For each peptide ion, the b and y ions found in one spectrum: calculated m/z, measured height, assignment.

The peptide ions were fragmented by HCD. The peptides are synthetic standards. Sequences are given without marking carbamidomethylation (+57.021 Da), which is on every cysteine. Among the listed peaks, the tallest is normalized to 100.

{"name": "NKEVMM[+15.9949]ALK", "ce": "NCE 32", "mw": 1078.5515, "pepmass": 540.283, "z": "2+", "ions": [[147.113, 84, "y1"], [243.145, 32, "b2"], [260.197, 99, "y2"], [331.234, 12, "y3"], [372.188, 28, "b3"], [375.170, 7, "b6++"], [410.688, 2, "b7++"], [471.256, 11, "b4"], [478.269, 12, "y4"], [483.262, 34, "y8++"], [602.297, 3, "b5"], [609.310, 34, "y5"], [708.378, 61, "y6"], [749.332, 10, "b6"], [820.369, 49, "b7"], [837.421, 100, "y7"], [933.453, 25, "b8"], [965.516, 2, "y8"]]}

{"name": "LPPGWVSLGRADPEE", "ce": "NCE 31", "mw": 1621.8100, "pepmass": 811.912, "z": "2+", "ions": [[148.060, 6, "y1"], [211.144, 22, "b2"], [374.156, 14, "y3"], [489.183, 13, "y4"], [551.298, 5, "b5"], [560.220, 4, "y5"], [650.366, 3, "b6"], [706.844, 12, "y13++"], [755.370, 100, "y14++"], [773.342, 4, "y7"], [886.427, 4, "y8"], [973.458, 15, "y9"], [1063.605, 5, "b10"], [1072.527, 13, "y10"], [1134.642, 2, "b11"], [1249.669, 4, "b12"], [1258.606, 2, "y11"], [1315.628, 4, "y12"], [1412.680, 40, "y13"]]}

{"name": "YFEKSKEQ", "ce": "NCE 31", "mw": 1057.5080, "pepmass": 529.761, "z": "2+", "ions": [[147.076, 52, "y1"], [276.119, 13, "y2"], [311.139, 52, "b2"], [374.695, 13, "y6++"], [404.214, 13, "y3"], [448.230, 90, "y7++"], [491.246, 39, "y4"], [619.341, 61, "y5"], [655.309, 16, "b5"], [748.384, 100, "y6"], [895.452, 39, "y7"], [912.446, 26, "b7"]]}

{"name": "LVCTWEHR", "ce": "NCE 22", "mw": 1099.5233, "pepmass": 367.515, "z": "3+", "ions": [[175.119, 4, "y1"], [213.160, 9, "b2"], [312.178, 10, "y2"], [314.154, 2, "y4++"], [364.677, 6, "y5++"], [441.220, 10, "y3"], [444.693, 100, "y6++"], [494.227, 38, "y7++"], [627.300, 19, "y4"], [728.347, 15, "y5"], [888.378, 2, "y6"]]}

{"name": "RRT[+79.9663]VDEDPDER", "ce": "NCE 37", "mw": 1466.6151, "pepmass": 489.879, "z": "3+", "ions": [[157.108, 7, "b2++"], [175.119, 24, "y1"], [247.615, 18, "b3++"], [258.624, 6, "y4++"], [304.162, 100, "y2"], [313.210, 2, "b2"], [354.663, 15, "b5++"], [419.188, 12, "y3"], [476.698, 10, "b7++"], [516.241, 61, "y4"], [631.268, 3, "y5"], [760.311, 7, "y6"], [875.338, 2, "y7"], [974.406, 4, "y8"]]}

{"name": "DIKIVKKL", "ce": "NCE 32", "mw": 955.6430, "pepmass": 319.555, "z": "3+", "ions": [[132.102, 24, "y1"], [229.118, 6, "b2"], [260.197, 100, "y2"], [300.726, 8, "y5++"], [357.213, 8, "b3"], [364.773, 42, "y6++"], [388.292, 52, "y3"], [421.315, 5, "y7++"], [470.297, 23, "b4"], [487.360, 55, "y4"], [600.444, 21, "y5"], [728.539, 9, "y6"]]}

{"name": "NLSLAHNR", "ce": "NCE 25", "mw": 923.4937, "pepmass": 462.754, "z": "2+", "ions": [[175.119, 2, "y1"], [228.134, 33, "b2"], [249.133, 1, "y4++"], [289.162, 5, "y2"], [305.675, 3, "y5++"], [315.166, 7, "b3"], [349.191, 31, "y6++"], [405.733, 14, "y7++"], [426.221, 14, "y3"], [497.258, 27, "y4"], [499.287, 2, "b5"], [610.342, 25, "y5"], [636.346, 2, "b6"], [697.374, 100, "y6"], [810.458, 1, "y7"]]}

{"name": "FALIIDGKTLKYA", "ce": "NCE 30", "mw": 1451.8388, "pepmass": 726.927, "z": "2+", "ions": [[219.113, 80, "b2"], [253.118, 29, "y2"], [332.197, 100, "b3"], [381.213, 13, "y3"], [445.281, 33, "b4"], [504.790, 6, "y9++"], [558.365, 5, "b5"], [561.332, 9, "y10++"], [595.345, 6, "y5"], [617.874, 15, "y11++"], [673.392, 7, "b6"], [682.403, 12, "b12++"], [780.461, 20, "y7"], [895.488, 35, "y8"], [959.556, 7, "b9"], [1008.572, 59, "y9"], [1072.640, 6, "b10"], [1121.656, 20, "y10"], [1200.735, 6, "b11"], [1234.741, 6, "y11"]]}

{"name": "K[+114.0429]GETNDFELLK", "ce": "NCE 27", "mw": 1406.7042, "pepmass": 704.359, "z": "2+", "ions": [[147.113, 75, "y1"], [260.197, 71, "y2"], [300.167, 49, "b2"], [373.281, 36, "y3"], [429.209, 57, "b3"], [518.223, 15, "b8++"], [530.257, 44, "b4"], [644.300, 13, "b5"], [649.392, 27, "y5"], [759.327, 23, "b6"], [764.419, 16, "y6"], [878.462, 39, "y7"], [906.395, 18, "b7"], [979.509, 80, "y8"], [1035.438, 47, "b8"], [1108.552, 45, "y9"], [1148.522, 66, "b9"], [1165.573, 100, "y10"], [1261.606, 39, "b10"]]}

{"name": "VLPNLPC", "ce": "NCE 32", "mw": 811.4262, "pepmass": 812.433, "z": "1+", "ions": [[179.048, 7, "y1"], [213.160, 3, "b2"], [276.101, 100, "y2"], [389.185, 14, "y3"], [424.255, 16, "b4"], [537.340, 8, "b5"], [600.281, 17, "y5"], [713.365, 1, "y6"]]}

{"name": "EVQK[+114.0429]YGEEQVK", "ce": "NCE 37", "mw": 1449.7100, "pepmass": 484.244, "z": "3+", "ions": [[147.113, 32, "y1"], [229.118, 6, "b2"], [246.181, 31, "y2"], [357.177, 2, "b3"], [374.240, 15, "y3"], [503.282, 37, "y4"], [547.777, 1, "y8++"], [632.325, 20, "y5"], [689.346, 100, "y6"], [852.410, 40, "y7"]]}

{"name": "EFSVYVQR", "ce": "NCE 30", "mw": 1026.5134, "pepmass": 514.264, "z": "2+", "ions": [[175.119, 11, "y1"], [277.118, 7, "b2"], [283.158, 2, "y4++"], [303.178, 14, "y2"], [364.150, 2, "b3"], [402.246, 29, "y3"], [565.309, 100, "y4"], [664.378, 20, "y5"], [751.410, 62, "y6"], [898.478, 2, "y7"]]}